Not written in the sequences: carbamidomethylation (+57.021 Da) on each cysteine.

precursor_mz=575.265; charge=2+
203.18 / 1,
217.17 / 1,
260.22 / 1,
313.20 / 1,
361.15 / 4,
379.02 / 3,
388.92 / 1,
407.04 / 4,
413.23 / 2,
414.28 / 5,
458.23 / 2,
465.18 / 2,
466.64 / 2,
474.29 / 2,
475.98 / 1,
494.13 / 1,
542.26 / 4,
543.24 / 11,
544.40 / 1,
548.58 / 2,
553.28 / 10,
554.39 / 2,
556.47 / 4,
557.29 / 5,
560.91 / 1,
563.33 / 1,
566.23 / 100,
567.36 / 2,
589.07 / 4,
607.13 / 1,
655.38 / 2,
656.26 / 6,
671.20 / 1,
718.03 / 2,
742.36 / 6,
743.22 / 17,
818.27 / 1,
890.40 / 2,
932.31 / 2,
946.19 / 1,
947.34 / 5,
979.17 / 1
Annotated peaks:
  414.28 y3
  543.24 y4
  656.26 y5
  743.22 y6
  890.40 y7
  947.34 y8
  407.04 b4
  589.07 b6-H2O
  379.02 a4
  566.23 prec-H2O^2
  544.40 y4+i
Hits:
#1 SDGFSIETCK[+6.0201], secure, 99%
Theoretical neutral mass: 1148.5115 Da
Cleavages seen: 6 of 9
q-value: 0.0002
Order taken from the database: S1-D2, T8-K10

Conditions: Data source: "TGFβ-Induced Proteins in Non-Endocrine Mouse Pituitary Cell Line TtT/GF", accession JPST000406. The sample was prepared from Mus musculus. Sample details: strain: TtT/GF; material: cultured cells; silac mix: vehicle (light) and TGFβ (heavy); fraction: fraction 2. Proteolysis: trypsin. Analysis was carried out on LTQ Orbitrap. Fragments were measured at unit resolution, so match them within 0.5 m/z.